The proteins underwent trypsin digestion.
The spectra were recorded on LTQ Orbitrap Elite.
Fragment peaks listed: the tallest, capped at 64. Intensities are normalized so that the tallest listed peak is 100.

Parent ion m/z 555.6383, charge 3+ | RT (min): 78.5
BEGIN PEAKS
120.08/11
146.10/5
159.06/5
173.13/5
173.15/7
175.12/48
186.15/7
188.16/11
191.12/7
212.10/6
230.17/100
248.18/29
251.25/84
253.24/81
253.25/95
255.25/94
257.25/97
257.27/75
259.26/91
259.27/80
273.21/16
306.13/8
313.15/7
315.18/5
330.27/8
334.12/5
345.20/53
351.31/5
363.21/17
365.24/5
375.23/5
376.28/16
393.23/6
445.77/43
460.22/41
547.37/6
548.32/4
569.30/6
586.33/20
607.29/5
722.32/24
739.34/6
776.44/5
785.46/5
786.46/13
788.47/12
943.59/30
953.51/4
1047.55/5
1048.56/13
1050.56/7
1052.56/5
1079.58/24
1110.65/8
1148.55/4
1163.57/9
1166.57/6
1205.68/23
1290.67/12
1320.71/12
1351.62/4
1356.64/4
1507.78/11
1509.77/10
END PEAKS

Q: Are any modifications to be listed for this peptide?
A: Yes, the peptide has a TMT 6/10/11-plex tag on the N-terminus, deamidation on N1, deamidation on N2 and a TMT 6/10/11-plex tag on K5.

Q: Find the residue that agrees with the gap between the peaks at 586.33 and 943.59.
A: That is a gap of 357.26, so it matches lysine (K) with a TMT 6/10/11-plex tag (residue mass 357.26).

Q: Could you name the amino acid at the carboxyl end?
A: R (arginine).

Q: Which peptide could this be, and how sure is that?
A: [TMT6plex]-N[Deamidated]N[Deamidated]FDK[TMT6plex]PNTVR, probability 0.99

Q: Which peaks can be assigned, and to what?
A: 120.08: F immonium, 175.12: y1+, 230.17: tag ion, 313.15: internal PNT, 345.20: b1+, 375.23: y3+, 460.22: b2+, 569.30: y5-NH3+, 586.33: y5+, 607.29: b3+, 722.32: b4+, 943.59: y6+, 1079.58: b5+, 1205.68: y8+, 1290.67: b7+, 1320.71: y9+

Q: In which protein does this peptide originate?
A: Dermatopontin (MGAL_10B003483, A0A8B6EBN9), residues 130 to 139; the same sequence is also encoded elsewhere (other genes: 1).